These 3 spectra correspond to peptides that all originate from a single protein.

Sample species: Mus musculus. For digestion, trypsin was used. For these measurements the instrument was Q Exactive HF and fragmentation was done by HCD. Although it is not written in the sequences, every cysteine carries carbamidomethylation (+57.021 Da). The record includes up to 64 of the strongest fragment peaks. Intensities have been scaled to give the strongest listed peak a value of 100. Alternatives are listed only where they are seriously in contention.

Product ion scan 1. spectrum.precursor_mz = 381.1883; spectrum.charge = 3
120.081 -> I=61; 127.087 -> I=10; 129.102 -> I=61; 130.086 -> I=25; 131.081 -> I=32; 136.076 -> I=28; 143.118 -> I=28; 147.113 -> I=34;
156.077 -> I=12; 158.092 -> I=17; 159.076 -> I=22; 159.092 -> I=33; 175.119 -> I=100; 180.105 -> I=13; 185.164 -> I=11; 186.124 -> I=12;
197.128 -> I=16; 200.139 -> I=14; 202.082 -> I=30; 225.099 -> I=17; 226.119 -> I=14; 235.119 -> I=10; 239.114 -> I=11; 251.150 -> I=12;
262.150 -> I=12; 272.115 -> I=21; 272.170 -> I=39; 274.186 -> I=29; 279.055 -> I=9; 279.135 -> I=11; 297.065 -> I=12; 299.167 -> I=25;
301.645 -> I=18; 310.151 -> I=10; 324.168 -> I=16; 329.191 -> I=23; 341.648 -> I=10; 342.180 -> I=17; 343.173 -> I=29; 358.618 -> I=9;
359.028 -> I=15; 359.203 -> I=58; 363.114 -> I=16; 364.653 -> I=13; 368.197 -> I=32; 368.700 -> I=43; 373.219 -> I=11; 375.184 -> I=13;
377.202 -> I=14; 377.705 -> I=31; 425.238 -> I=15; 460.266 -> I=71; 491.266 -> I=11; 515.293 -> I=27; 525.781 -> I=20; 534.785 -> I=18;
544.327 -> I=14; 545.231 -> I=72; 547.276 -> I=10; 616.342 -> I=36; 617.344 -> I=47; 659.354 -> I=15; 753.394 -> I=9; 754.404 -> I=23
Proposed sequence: RADSDHWVR (confident, 99%)
Marked peaks: 175.119 (y1+), 274.186 (y2+), 460.266 (y3+), 299.167 (y4++), 343.173 (b3+), 545.231 (b5+), 341.648 (b6++), 158.092 (y1-NH3+), 375.184 (precursor-H2O+++), 159.092 (immonium W)
Probable co-eluting peptide: ASNLHTGVPSR, 3+, precursor 380.20. Ions: 159.076 (b2+), 262.150 (y2+), 359.203 (y3+), 515.293 (y5+), 616.342 (y6+), 753.394 (y7+)

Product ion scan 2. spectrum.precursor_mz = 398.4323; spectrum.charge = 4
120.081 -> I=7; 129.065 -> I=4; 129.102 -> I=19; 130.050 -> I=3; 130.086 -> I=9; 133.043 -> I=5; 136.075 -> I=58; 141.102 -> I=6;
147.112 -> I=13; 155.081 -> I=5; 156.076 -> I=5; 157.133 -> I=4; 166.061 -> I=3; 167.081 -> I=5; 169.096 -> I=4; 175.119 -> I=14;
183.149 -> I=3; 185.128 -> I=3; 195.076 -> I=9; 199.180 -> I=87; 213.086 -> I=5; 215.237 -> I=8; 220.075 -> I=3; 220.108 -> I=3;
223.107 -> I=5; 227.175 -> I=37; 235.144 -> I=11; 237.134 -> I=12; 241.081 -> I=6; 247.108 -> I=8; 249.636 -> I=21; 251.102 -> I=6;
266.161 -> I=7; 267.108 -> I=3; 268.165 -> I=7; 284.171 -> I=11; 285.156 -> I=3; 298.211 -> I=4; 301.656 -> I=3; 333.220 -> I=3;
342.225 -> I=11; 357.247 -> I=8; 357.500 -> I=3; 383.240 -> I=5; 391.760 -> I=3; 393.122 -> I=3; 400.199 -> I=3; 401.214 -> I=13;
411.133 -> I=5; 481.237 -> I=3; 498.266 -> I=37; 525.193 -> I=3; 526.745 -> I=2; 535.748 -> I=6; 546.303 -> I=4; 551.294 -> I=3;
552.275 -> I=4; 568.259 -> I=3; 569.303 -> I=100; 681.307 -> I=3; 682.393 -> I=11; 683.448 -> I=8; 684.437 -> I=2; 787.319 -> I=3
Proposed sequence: EEYVHEEEYVHK (confident, 99%)
Marked peaks: 147.112 (y1+), 284.171 (y2+), 383.240 (y3+), 546.303 (y4+), 535.748 (y8++), 357.500 (y8+++), 787.319 (b6+), 129.102 (y1-H2O+), 130.086 (y1-NH3+), 266.161 (y2-H2O+), 526.745 (y8-H2O++), 241.081 (b2-H2O+), 136.075 (immonium Y)

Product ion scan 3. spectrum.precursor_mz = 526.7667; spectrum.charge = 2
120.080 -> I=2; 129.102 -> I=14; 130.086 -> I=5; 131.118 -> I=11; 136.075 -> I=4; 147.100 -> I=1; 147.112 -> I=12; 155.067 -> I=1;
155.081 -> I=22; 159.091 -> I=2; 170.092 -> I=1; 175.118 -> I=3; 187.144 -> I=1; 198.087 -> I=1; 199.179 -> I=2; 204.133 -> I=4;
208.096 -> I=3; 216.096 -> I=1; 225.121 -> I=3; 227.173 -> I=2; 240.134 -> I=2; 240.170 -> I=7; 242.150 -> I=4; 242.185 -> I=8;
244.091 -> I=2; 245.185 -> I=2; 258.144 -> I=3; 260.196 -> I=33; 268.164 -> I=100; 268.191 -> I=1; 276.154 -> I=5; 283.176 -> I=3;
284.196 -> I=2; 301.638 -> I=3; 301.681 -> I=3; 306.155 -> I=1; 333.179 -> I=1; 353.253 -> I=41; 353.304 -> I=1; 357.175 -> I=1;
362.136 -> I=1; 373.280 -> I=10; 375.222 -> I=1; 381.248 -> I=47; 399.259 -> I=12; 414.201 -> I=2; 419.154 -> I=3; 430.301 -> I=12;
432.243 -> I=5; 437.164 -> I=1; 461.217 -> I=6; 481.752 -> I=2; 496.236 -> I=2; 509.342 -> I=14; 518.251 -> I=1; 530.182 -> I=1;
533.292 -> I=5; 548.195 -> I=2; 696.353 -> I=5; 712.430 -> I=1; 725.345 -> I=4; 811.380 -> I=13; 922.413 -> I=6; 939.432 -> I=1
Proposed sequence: LQDYTGVEK (confident, 99%)
Marked peaks: 147.112 (y1+), 276.154 (y2+), 375.222 (y3+), 432.243 (y4+), 533.292 (y5+), 696.353 (y6+), 811.380 (y7+), 939.432 (y8+), 242.150 (b2+), 357.175 (b3+), 129.102 (y1-H2O+), 130.086 (y1-NH3+), 258.144 (y2-H2O+), 922.413 (y8-NH3+), 461.217 (y8-H2O++), 225.121 (b2-NH3+), 518.251 (precursor-NH3++), 136.075 (immonium Y)

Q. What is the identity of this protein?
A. Titin (Ttn, A2ASS6).